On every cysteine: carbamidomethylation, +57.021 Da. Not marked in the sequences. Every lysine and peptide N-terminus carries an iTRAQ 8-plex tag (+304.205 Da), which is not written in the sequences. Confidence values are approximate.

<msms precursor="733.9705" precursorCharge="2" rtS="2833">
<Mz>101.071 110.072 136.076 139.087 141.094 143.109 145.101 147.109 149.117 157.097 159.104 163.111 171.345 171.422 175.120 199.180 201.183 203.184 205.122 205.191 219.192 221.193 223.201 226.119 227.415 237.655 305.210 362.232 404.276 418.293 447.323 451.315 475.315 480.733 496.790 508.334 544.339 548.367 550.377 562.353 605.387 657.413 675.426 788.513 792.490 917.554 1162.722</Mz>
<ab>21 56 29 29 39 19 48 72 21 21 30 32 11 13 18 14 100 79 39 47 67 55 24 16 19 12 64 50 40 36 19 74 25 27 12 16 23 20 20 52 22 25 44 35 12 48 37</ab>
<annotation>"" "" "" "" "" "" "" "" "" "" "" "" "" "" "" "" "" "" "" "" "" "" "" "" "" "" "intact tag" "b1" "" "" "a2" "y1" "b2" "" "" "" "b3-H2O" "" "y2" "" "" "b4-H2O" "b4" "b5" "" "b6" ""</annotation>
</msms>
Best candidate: GLSLLEVK, almost certain, 99%
Calculated mass: 1465.9329 Da | Precursor mass error: -4.4 ppm | Intensity explained: 26% | Bond coverage: 6 of 7 | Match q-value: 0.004 | Source protein: Neuroguidin (NGDN, A0A8C2RA40) | Observed mass: 1465.926 Da

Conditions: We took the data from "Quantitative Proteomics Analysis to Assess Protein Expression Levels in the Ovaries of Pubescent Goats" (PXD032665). Material from Capra hircus was analysed. Recorded for this sample: strain: Anhui white goat; material: ovary; itraq mix: prepubertal and pubertal ovaries. The enzyme used for digestion was trypsin. Instrument = Q Exactive HF.